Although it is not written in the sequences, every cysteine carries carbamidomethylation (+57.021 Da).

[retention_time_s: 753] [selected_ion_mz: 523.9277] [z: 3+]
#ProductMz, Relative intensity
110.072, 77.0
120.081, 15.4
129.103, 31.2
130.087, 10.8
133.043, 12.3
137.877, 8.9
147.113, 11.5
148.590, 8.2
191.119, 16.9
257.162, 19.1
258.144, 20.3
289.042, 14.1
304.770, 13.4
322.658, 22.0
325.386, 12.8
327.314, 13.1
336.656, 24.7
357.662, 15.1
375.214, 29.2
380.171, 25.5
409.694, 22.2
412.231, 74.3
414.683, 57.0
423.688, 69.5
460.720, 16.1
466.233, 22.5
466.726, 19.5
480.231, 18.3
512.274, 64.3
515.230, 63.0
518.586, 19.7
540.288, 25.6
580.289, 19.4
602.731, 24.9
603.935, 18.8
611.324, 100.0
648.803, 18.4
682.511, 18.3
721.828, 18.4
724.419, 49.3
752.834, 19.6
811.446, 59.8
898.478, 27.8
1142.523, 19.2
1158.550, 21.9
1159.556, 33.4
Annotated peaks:
611.324 → y5
110.072 → immonium H
412.231 → y3
423.688 → b7++
512.274 → b4
811.446 → y7
414.683 → b7-H2O++
724.419 → y6
129.103 → y1-H2O
375.214 → b3
898.478 → y8
540.288 → y4
380.171 → b6++
336.656 → b5++
1158.550 → b10
258.144 → y2-NH3
257.162 → y2-H2O
480.231 → b8++
191.119 → a2
120.081 → immonium F
133.043 → immonium C(cam)
147.113 → y1
130.087 → y1-NH3
Likeliest peptide: AFRHCSSLAQHQK, almost certain, 99%
Theoretical neutral mass: 1568.7630 Da | Error: -1.1 ppm | Cleavages seen: 9 of 12 | Protein: Zinc finger protein 184 (ZNF184, Q99676) | Protein positions: 622-634 | Protein's organism: Homo sapiens | Observed mass: 1568.761 Da | Order taken from the database: A1-R3, H11-Q12

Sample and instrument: Source species: Homo sapiens. Sample conditions: strain: U2OS; extract: His10-SUMO-2 conjugate purification (denaturing). The digesting enzyme was trypsin. The fragments were produced by HCD.